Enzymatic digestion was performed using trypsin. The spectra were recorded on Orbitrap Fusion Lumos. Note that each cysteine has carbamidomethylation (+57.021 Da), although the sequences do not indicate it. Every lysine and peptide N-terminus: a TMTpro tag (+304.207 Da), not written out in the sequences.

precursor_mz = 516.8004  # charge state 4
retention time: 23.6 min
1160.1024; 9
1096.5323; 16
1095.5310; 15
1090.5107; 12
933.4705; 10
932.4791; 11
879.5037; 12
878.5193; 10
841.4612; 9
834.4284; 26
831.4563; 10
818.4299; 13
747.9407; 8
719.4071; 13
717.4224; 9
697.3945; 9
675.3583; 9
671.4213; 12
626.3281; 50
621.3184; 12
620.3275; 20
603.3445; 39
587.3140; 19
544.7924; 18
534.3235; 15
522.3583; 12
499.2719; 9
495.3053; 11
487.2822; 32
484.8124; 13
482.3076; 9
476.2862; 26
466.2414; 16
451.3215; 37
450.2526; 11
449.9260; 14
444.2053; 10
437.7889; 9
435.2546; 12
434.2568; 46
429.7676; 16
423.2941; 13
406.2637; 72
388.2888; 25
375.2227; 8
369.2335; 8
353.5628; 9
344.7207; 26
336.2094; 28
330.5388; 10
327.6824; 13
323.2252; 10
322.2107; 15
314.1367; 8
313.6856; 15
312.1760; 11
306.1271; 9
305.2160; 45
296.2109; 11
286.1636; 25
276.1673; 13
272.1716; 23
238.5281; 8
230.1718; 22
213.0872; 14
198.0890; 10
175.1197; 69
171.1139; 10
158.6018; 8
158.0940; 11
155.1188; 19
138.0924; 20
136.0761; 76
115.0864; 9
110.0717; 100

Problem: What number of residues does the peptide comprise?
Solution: 12 residues.

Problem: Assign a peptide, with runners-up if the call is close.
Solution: EHTKENLQSITR (prob. 99%)

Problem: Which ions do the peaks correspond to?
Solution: 110.0717: imm. H | 158.0940: y(1)-NH3 | 175.1197: y(1) | 276.1673: y(2) | 286.1636: b(2)^2 | 305.2160: cleaved tag | 327.6824: b(3)-H2O^2 | 406.2637: a(1) | 434.2568: b(1) | 449.9260: b(6)^3 | 476.2862: y(4) | 587.3140: y(5)-NH3 | 671.4213: int(HTK) | 717.4224: y(6) | 831.4563: y(7)